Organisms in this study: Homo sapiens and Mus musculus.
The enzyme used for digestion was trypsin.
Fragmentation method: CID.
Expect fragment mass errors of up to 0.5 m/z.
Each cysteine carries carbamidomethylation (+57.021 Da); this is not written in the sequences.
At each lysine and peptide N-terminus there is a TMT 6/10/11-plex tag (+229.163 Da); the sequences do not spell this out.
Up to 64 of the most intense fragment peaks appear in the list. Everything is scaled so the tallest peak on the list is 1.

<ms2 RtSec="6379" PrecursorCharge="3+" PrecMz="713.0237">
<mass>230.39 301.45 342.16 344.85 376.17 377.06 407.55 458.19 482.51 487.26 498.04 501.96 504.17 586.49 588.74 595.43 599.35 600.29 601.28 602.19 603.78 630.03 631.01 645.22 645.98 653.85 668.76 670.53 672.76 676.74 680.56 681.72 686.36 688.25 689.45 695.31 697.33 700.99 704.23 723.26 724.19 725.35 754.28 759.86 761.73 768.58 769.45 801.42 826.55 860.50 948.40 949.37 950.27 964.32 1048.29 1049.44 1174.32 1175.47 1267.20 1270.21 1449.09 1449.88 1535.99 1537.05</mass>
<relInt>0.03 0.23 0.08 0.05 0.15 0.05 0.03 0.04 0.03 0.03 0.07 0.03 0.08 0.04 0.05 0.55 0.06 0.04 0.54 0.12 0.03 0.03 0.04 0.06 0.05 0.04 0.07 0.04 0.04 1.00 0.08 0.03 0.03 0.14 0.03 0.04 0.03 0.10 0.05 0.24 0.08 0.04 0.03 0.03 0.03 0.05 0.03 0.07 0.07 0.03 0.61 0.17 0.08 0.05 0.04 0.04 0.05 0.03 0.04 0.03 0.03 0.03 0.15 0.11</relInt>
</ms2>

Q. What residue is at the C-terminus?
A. Lysine, K.

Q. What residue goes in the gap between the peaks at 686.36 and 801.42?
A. Measured gap 115.06 versus residue mass 115.03: a match to aspartate (D).

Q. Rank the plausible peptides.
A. LVDEDFPEDCSPQK (confidence 99%)

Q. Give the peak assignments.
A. y3^2 (301.45); y4^2 (344.85); y1 (376.17); y1 13C (377.06); y2-17 (487.26); y2 (504.17); y8^2 (595.43); y3 (601.28); y3 13C (602.19); b9^2 (645.22); y9^2 (668.76); b4 (686.36); y4 (688.25); b11-18^2 (759.86); b5 (801.42); b6 (948.40); b6 13C (949.37); b8 (1174.32); b8 13C (1175.47)

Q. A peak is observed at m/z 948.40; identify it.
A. The peak at m/z 948.40 is the ion b6, which here means the first 6 residues (LVDEDF), charge 1+.